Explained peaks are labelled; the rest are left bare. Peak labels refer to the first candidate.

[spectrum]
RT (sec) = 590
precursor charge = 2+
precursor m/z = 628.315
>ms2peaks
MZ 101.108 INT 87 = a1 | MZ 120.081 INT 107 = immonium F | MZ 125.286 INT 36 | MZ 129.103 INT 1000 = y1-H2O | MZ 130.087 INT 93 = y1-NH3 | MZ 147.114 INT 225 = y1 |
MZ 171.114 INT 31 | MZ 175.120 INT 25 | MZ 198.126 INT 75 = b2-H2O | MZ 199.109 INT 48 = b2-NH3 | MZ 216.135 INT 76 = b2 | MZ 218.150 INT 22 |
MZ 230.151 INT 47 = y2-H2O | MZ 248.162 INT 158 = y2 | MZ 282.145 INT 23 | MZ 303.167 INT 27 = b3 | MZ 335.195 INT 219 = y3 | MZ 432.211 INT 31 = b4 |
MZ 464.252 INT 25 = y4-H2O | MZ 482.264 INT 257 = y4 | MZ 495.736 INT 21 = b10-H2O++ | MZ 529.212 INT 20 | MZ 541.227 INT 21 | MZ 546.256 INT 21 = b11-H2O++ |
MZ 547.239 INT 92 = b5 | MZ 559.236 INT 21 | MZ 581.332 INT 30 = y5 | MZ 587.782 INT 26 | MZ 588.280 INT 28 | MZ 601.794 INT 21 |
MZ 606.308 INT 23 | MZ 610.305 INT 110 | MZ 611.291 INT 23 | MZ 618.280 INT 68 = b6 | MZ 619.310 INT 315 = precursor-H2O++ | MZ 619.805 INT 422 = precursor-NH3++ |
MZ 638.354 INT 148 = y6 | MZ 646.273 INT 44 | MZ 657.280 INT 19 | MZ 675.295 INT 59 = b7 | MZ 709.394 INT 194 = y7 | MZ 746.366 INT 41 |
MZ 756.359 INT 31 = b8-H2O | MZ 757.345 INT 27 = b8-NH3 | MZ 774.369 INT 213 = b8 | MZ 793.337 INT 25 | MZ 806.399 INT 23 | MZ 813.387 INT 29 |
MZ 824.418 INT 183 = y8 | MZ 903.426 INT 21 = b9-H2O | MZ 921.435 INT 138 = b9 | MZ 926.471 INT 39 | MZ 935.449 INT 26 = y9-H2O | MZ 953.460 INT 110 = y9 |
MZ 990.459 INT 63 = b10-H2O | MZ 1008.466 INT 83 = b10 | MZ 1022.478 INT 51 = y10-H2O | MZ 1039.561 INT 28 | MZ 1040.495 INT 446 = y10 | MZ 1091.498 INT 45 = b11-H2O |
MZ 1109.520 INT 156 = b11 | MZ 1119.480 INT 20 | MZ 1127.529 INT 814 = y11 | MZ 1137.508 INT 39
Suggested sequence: KSSEDAGVFSTK (almost certain)
Theoretical neutral mass: 1254.6092 Da; Intensity explained: 89%; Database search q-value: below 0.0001; Organism: Acididesulfobacillus acetoxydans; Precursor neutral mass: 1254.615 Da; Residues whose order the peaks leave open: none

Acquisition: The specimen is from Acididesulfobacillus acetoxydans. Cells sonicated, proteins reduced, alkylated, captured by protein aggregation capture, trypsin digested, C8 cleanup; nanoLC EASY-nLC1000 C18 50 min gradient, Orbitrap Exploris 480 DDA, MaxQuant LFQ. Recorded for this sample: strain: DSM 29876; material: cells; medium: anoxic basal medium with glycerol and yeast extract; time: mid-exponential phase; treatment: sulfate as electron acceptor (20 mM sulfate). The digest was prepared with trypsin. How were the spectra acquired? On Orbitrap Exploris 480, using HCD.